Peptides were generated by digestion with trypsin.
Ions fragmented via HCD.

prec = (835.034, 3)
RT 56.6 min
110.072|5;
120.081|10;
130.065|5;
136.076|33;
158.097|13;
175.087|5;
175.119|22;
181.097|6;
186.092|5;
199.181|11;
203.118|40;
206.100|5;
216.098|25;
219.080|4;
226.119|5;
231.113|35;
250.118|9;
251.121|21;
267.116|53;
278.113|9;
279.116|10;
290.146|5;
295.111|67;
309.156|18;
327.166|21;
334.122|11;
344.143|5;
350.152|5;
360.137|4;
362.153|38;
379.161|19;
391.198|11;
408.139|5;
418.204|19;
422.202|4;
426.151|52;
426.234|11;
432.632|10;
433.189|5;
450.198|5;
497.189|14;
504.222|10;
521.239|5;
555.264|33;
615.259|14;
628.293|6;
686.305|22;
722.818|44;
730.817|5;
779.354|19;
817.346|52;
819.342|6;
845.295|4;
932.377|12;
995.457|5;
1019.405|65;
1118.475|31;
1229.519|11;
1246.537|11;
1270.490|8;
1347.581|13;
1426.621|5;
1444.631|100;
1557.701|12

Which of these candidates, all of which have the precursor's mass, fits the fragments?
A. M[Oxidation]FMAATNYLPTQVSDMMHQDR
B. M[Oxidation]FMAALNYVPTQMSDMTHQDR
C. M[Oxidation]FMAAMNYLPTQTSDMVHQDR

(A)

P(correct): 85%
Also possible: MFM[Oxidation]AATNYLPTQVSDMMHQDR [15%]
Assignments (top candidate):
ion	m/z
y1	175.119
y2	290.146
y3	418.204
y4	555.264
y5	686.305
y6	817.346
y7	932.377
y8	1019.405
y9	1118.475
y10	1246.537
y11	1347.581
y12	1444.631
y12++	722.818
y13++	779.354
b2	295.111
b3	426.151
b4	497.189
y10-NH3++	615.259
y12-H2O	1426.621
b2-CH4SO	231.113
b3-CH4SO	362.153
b3-H2O	408.139
b4-CH4SO	433.189
a2	267.116
internal-TN	216.098
internal-NY-CO	250.118
internal-FM-CO	251.121
internal-NY	278.113
internal-FM	279.116
internal-PTQ-H2O	309.156
internal-PTQ	327.166
internal-FMA	350.152
internal-TNY	379.161
internal-NYL	391.198
internal-PTQV	426.234
internal-ATNY	450.198
internal-PTQVSD	628.293
immonium H	110.072
immonium F	120.081
immonium Y	136.076